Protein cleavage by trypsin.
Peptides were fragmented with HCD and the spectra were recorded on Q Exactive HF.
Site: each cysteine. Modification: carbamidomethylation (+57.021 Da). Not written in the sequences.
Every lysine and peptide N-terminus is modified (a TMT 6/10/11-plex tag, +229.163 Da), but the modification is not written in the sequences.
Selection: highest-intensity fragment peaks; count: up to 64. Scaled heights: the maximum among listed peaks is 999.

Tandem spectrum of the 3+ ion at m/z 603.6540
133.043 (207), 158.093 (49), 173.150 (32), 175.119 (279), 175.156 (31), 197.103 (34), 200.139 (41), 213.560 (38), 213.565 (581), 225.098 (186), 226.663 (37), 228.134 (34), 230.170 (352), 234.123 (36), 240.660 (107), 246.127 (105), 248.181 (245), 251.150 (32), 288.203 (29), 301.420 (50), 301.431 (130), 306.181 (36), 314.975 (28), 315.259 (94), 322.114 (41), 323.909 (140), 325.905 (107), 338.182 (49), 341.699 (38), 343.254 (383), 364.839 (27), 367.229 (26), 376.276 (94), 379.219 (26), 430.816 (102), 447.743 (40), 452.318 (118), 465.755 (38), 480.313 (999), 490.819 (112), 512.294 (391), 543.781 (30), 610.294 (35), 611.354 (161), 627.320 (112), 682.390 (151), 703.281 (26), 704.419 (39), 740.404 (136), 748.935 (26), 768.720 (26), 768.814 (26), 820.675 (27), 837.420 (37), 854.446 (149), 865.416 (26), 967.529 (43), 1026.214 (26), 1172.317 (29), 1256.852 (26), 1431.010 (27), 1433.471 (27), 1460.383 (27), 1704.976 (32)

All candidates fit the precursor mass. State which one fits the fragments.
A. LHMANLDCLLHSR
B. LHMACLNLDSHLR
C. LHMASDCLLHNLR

The peptide is LHMACLNLDSHLR (B). Matched ions (b and y): 9 for A, 14 for B and 9 for C.

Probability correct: 99%
Fragment matches: imm. C(cam) (133.043), y1-17 (158.093), y1 (175.119), int. SH-28 (197.103), int. LN-28 (200.139), int. SH (225.098), int. LN (228.134), whole tag (230.170), b2^2 (240.660), int. HL (251.150), y2 (288.203), b3^2 (306.181), a1 (315.259), int. SHL (338.182), b4^2 (341.699), b1 (343.254), a2 (452.318), b2 (480.313), y4 (512.294), y5-17 (610.294), b3 (611.354), y5 (627.320), b4 (682.390), y6 (740.404), y7-17 (837.420), y7 (854.446), y8 (967.529)